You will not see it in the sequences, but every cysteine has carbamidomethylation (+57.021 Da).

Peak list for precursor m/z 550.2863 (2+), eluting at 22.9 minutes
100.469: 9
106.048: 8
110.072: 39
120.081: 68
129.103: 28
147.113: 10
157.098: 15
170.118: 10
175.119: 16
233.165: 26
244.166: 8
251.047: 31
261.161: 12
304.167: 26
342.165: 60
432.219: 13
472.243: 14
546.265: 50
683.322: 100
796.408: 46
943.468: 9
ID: [+43.0058]-LFIHNQER
How sure: 90%
Modified residues: carbamylation on the N-terminus | Calculated mass: 1098.5570 Da | Error: +0.9 ppm | Bonds covered: 7 of 7 | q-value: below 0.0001
Fragment ions:
Imm-H 110.07
Imm-F 120.08
a1 129.10
b1 157.10
y1 175.12
FI-CO internal 233.17
FI internal 261.16
b2 304.17
y5^2 342.17
y3 432.22
y7^2 472.24
y4 546.27
y5 683.32
b6 796.41
y7 943.47

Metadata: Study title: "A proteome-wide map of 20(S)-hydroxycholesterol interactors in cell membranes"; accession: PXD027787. Species sampled: Mus musculus. Sample details: strain: NIH3T3; material: cell lysate; extract: biotinylated 20(S)-hydroxycholesterol probe pulldown. Digested with trypsin. Note that fragmentation was by HCD.